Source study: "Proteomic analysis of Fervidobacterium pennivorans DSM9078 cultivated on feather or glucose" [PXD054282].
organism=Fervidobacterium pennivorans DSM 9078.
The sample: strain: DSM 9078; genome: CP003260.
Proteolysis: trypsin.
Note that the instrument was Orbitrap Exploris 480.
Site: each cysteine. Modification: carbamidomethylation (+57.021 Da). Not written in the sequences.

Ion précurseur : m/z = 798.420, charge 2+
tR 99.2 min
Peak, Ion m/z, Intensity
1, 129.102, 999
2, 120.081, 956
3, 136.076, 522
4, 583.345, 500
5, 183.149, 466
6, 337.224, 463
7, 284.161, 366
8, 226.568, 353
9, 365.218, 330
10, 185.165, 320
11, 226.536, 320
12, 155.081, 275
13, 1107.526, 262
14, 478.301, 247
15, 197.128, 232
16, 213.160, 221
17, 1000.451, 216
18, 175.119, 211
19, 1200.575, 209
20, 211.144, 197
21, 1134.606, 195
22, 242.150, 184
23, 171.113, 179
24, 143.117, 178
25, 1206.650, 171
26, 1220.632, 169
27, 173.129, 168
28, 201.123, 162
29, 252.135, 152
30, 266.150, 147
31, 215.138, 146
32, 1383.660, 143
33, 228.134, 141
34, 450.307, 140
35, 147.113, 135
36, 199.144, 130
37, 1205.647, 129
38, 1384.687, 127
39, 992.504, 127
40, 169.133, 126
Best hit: LVYIDDVVDEFIR
Estimated probability: 0.90
Modified residues: none; Chemical formula: C74H114N16O23; Calculated mass: 1594.8243 Da; Matched intensity: 26%; Bonds covered: 4 of 12; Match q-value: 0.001; Protein's organism: Fervidobacterium pennivorans; Observed mass: 1594.825 Da; Order not fixed by the main ion series: L1-V2, Y3-I4, D6-I12
Peaks accounted for:
- 120.081: imm F
- 136.076: imm Y
- 175.119: y1
- 185.165: a2
- 213.160: b2
- 992.504: y8
- 1107.526: y9
- 1383.660: y11